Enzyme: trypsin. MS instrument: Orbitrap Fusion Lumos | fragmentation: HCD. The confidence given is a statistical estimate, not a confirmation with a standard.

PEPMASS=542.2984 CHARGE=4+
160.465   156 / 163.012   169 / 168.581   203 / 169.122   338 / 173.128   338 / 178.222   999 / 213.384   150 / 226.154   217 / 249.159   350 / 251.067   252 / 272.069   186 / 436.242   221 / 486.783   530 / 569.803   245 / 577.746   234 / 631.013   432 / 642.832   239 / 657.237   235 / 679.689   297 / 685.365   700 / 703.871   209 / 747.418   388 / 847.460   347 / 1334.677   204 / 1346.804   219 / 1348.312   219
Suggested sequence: IYVRDLSFEAPKSPQIFR
How sure: 60%
Measured neutral mass: 2165.164 Da
Fragment matches:
- a2, 249.159
- y8²⁺, 486.783
- y12²⁺, 703.871
- y6, 747.418
- b7, 847.460